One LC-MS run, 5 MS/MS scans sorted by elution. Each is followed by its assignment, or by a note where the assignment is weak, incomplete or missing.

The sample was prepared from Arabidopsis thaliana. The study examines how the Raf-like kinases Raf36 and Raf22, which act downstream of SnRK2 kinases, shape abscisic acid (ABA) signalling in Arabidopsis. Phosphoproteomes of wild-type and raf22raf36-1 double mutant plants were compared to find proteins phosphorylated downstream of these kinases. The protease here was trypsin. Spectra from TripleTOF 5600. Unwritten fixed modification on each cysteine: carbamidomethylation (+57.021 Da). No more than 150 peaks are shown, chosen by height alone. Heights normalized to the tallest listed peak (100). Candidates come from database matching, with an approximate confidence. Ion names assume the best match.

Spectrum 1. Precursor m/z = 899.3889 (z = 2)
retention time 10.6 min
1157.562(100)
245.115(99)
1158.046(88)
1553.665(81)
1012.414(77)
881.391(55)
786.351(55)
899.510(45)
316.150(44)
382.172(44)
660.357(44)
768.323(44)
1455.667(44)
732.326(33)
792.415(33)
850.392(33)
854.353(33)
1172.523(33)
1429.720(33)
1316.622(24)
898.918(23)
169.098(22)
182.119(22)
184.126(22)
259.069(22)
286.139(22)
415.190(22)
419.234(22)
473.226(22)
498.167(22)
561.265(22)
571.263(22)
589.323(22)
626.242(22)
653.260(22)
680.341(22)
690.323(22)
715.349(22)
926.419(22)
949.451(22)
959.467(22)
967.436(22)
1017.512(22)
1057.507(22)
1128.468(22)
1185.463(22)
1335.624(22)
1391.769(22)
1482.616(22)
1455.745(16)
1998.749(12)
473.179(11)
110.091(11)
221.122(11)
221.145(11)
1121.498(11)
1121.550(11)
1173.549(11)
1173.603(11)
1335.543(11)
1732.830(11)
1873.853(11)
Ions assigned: y2 (245.115), y3 (316.150), y5 (626.242), y7 (854.353), y9 (1012.414), b7 (786.351), b10 (1057.507), b11 (1172.523), b13 (1482.616), b14 (1553.665), b7-H2O (768.323), b9-H2O (926.419), prec-H3PO4++ (850.392)
Call: ALAY(ph)STVGTLDYM(ox)APE
Conf.: 40%
Not ruled out: ALAYS(ph)TVGTLDYM(ox)APE, probability 5%
Observed mass: 1796.763 Da

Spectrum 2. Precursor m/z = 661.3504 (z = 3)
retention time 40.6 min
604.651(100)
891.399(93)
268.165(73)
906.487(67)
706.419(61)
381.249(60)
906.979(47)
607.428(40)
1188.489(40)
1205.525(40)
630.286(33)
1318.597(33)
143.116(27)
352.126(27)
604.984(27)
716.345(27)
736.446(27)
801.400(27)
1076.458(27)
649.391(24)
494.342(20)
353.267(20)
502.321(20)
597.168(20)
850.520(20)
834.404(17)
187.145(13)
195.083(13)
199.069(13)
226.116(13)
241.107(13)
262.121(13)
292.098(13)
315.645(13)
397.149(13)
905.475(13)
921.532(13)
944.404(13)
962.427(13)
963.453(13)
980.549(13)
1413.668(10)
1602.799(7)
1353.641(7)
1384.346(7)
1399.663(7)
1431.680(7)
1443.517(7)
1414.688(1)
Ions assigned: y6 (630.286), y6++ (315.645), y9 (891.399), y10 (962.427), y11 (1076.458), y12 (1205.525), y13 (1318.597), y14 (1431.680), y14++ (716.345), y16++ (801.400), y18+++ (604.651), b3 (268.165), b4 (381.249), y12-NH3 (1188.489), y14-H2O (1413.668), a2 (143.116), SDGH internal (397.149), y18+++ M+1 (604.984)
Call: VAPLGLLIENAGGFSSDGHK
Conf.: 90%
Explained intensity: 52% | Observed mass: 1981.029 Da | Order not fixed by the main ion series: V1-A2, G5-L6, G12-F14, S15-K20

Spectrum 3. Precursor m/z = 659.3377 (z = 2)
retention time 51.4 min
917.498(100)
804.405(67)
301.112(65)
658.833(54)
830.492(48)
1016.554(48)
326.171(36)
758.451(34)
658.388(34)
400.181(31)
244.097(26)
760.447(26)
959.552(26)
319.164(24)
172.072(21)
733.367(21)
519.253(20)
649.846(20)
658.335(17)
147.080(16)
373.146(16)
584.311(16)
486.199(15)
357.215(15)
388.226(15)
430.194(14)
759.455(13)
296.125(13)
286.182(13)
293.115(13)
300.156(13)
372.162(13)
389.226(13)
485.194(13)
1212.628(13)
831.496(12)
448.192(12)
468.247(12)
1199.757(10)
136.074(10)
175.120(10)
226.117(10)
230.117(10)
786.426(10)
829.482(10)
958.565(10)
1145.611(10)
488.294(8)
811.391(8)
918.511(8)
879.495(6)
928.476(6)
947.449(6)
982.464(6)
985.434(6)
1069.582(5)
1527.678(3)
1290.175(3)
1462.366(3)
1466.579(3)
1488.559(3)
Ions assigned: y3 (319.164), y7 (733.367), y8 (804.405), y9 (917.498), y10 (1016.554), y11 (1145.611), b2 (172.072), b3 (301.112), b4 (400.181), b6 (584.311), y4-H2O (430.194), prec++ (658.833), ATIA internal (357.215)
Call: NGEVIATIAEGDK with an M+1 precursor
Conf.: 99%
Explained intensity: 43% | Observed mass: 1316.661 Da (M+1 peak) | Order not fixed by the main ion series: N1-G2, T7-E10, G11-K13

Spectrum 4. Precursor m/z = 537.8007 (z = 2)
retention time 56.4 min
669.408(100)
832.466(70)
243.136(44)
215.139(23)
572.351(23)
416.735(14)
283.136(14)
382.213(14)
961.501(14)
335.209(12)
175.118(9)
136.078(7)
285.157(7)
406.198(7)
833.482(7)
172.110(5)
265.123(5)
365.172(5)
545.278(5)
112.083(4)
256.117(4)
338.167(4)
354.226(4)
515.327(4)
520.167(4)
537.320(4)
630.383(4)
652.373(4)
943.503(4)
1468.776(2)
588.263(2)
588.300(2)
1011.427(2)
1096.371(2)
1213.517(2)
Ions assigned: y1 (175.118), y4 (515.327), y5 (572.351), y6 (669.408), y6++ (335.209), y7 (832.466), y7++ (416.735), y8 (961.501), b2 (243.136), b3 (406.198), y6-NH3 (652.373), y8-H2O (943.503), a2 (215.139), GQV internal (285.157), immonium Y (136.078)
Call: IEYPGQVLR
Conf.: 99%
Explained intensity: 79% | Observed mass: 1073.587 Da | Order not fixed by the main ion series: Q6-L8

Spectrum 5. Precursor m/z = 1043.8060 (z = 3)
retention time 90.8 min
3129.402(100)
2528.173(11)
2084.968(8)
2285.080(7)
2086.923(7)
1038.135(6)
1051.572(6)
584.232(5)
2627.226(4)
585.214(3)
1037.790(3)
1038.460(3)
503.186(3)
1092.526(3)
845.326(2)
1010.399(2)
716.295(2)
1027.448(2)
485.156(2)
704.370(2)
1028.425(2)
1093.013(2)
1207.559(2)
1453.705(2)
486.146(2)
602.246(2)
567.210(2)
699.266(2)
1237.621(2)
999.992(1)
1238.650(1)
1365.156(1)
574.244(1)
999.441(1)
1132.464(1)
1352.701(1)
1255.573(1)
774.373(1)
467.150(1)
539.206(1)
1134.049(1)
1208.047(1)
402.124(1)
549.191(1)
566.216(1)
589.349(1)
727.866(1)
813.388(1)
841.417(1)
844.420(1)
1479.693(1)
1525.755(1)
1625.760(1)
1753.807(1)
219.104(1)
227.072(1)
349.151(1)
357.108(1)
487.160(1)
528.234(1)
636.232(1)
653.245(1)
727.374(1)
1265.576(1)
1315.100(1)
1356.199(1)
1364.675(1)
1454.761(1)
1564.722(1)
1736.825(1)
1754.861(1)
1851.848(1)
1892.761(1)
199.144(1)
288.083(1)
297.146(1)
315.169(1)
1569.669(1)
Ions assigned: y5 (589.349), y6 (704.370), y9 (1051.572), y11 (1237.621), y13 (1453.705), y13++ (727.374), y15++ (813.388), y19 (2084.968), y20++ (1092.526), y21 (2285.080), y22++ (1207.559), y23 (2528.173), y24 (2627.226), b3 (288.083), b4 (402.124), b6 (602.246), b7 (716.295), b8 (845.326), b11 (1132.464), b18 (1892.761), y16-NH3 (1736.825), y17-NH3 (1851.848), y21-H2O++ (1134.049), y23-H2O++ (1255.573), b5-H2O (485.156), b5-NH3 (486.146), b6-H2O (584.232), b6-NH3 (585.214), b7-NH3 (699.266), b10-H2O (1027.448), b10-NH3 (1028.425), a6 (574.244), prec-H2O+++ (1037.790), prec (3129.402)
Call: N(deam)GDNTVNETVSEDQTATDGEPLHDVETIK
Conf.: 75%
Not ruled out: NGDN(deam)TVNETVSEDQTATDGEPLHDVETIK, probability 10%
Observed mass: 3128.396 Da